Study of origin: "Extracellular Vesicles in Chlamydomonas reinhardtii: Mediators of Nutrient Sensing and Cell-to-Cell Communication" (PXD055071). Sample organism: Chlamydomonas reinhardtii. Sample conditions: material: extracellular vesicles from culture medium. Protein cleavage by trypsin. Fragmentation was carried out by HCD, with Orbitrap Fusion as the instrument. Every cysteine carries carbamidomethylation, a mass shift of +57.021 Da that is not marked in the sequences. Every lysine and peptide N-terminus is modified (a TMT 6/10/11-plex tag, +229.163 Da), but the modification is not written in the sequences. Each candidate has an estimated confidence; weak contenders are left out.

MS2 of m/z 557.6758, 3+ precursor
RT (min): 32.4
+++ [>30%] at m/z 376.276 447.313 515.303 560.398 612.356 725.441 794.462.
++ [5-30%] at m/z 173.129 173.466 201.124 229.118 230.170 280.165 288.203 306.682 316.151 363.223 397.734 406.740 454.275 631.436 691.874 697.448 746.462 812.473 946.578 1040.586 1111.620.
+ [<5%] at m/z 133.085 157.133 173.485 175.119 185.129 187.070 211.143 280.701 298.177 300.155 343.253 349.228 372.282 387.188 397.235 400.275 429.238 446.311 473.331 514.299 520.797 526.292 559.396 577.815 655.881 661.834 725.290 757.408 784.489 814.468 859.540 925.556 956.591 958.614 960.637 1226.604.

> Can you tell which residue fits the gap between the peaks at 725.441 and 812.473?
That is a gap of 87.032, so it matches serine (S) (residue mass 87.032).

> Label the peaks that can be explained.
376.276: y1, 447.313: y2, 560.398: y3, 280.701: y3^2, 631.436: y4, 746.462: y5, 859.540: y6, 946.578: y7, 400.275: b2, 515.303: b3, 612.356: b4, 725.441: b5, 812.473: b6, 925.556: b7, 1040.586: b8, 1111.620: b9, 794.462: b6-H2O, 372.282: a2, 697.448: a5, 157.133: internal AL-CO, 173.129: internal IS-CO, 185.129: internal AL, 187.070: internal DA, 201.124: internal IS, 211.143: internal PI, 229.118: internal ID, 280.165: internal PIS-H2O, 298.177: internal PIS, 300.155: internal LDA, 316.151: internal SLD, 387.188: internal SLDA, 429.238: internal ISLD, 230.170: intact tag

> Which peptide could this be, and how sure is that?
#1 GIDPISLDALAK, 99%

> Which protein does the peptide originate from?
Uncharacterized protein (CHLRE_09g397200v5, A0A2K3DD34), residues 312 to 323.